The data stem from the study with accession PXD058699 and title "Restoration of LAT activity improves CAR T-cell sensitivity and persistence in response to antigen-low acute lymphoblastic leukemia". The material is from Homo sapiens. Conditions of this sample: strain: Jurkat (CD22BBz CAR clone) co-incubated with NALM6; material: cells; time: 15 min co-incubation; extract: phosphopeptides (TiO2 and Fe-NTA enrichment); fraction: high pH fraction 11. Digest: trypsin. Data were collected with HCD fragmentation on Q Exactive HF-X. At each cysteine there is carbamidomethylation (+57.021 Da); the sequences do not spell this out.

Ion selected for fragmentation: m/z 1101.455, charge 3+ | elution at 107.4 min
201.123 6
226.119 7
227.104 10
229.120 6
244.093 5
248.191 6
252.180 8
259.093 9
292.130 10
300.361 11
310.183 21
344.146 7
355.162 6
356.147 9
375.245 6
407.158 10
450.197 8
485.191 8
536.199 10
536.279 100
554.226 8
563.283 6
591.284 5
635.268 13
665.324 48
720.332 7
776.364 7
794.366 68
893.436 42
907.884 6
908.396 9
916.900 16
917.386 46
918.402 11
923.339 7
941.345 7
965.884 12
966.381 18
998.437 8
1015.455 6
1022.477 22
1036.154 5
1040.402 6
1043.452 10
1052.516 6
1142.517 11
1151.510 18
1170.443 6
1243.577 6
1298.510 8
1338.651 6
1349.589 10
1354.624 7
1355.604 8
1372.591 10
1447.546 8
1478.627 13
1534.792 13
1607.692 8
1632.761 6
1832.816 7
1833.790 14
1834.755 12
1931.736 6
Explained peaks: 201.123 = internal VT, 226.119 = internal PQ, 227.104 = internal EP, 229.120 = internal EV, 244.093 = internal QD, 259.093 = internal EE, 292.130 = b2+, 310.183 = y2+, 344.146 = internal DEV, 355.162 = internal EPQ, 356.147 = internal EEP, 407.158 = b3+, 485.191 = internal EEPE, 536.199 = b4+, 536.279 = y4+, 635.268 = b5+, 665.324 = y5+, 776.364 = y6-H2O+, 794.366 = y6+, 893.436 = y7+, 916.900 = y15-H3PO4++, 965.884 = y15++, 966.381 = y15++ isotope, 1015.455 = a9+, 1022.477 = y8+, 1043.452 = b9+, 1142.517 = b10+, 1151.510 = y9+, 1243.577 = b11+, 1349.589 = y11-H3PO4+, 1372.591 = b12+, 1447.546 = y11+, 1478.627 = y12-H3PO4+, 1607.692 = y13-H3PO4+
Peptide: YQDEVFGGFVTEPQEES[Phospho]EEEVEEPEER[Label:13C(6)]
Match confidence: 0.99
Elemental formula: C132[13C]6H199N32O60P | Intensity explained: 68% | Bond coverage: 16 of 26 | Protein match: Ras GTPase-activating protein-binding protein 1 (G3BP1, Q13283) | Residues: 133-159 | Species: Homo sapiens | Precursor neutral mass: 3301.343 Da | Residues whose order the peaks leave open: Y1-Q2, F6-F9, P13-E16, S17-E18, P24-E25, E26-R27